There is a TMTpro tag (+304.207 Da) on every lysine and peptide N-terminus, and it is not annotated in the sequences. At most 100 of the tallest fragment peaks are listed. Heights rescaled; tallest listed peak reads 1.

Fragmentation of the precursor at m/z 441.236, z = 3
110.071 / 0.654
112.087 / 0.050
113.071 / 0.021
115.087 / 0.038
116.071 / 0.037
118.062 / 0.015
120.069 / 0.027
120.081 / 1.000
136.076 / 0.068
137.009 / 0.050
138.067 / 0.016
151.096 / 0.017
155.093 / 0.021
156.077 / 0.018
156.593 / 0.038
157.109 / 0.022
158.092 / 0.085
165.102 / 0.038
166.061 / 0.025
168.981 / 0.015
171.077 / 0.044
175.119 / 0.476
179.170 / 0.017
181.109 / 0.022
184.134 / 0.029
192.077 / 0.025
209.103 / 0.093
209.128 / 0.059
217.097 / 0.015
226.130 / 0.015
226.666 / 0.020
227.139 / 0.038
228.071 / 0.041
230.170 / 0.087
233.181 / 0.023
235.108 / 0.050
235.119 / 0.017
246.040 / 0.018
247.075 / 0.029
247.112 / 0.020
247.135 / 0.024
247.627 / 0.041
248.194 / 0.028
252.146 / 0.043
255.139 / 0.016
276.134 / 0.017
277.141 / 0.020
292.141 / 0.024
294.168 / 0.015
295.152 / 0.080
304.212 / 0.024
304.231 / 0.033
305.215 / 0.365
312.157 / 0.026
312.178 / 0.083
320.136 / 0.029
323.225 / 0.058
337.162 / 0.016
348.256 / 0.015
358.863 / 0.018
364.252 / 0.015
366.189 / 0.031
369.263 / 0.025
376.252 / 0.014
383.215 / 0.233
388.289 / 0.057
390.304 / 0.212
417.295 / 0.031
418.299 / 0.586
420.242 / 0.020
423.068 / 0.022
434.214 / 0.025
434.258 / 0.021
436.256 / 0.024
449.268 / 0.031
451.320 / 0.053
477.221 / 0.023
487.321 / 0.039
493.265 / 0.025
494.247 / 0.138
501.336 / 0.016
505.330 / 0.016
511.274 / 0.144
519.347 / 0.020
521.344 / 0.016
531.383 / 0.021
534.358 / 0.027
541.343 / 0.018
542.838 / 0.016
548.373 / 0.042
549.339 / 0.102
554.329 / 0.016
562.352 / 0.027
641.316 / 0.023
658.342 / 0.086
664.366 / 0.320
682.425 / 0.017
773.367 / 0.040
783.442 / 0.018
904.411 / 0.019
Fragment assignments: 175.119: y1; 312.178: y2; 156.593: y2²⁺; 383.215: y3; 511.274: y4; 658.342: y5; 773.367: y6; 904.411: y7; 418.299: b1; 549.339: b2; 664.366: b3; 157.109: y1-H2O; 158.092: y1-NH3; 294.168: y2-H2O; 295.152: y2-NH3; 366.189: y3-NH3; 493.265: y4-H2O; 494.247: y4-NH3; 247.627: y4-NH3²⁺; 641.316: y5-NH3; 390.304: a1; 521.344: a2; 181.109: int AH-CO; 209.103: int AH; 247.075: int MD; 276.134: int FQ; 337.162: int QAH; 110.071: H immonium; 112.087: R-NH3 immonium; 120.081: F immonium; 305.215: whole tag
Best hit: LMDFQAHR 99%
Chemical formula: C52[13C]7H93N15[15N]2O15S
Theoretical neutral mass: 1320.6933 Da
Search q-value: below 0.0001
Taxon: Homo sapiens
Precursor neutral mass: 1320.686 Da
Stretches of unproven order: none

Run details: Sample: Homo sapiens. LNCaP nuclear lysates treated with RNA ligands; SPROX, TPP or triple helix pulldown; iFASP digestion, TMT 16-plex labelling, offline C18 cleanup; LC-MS/MS on Orbitrap Exploris 480. Sample details: strain: LNCaP; material: nuclear lysate. The protein sample was treated with trypsin for digestion. Instrument = Orbitrap Exploris 480; fragmentation = HCD.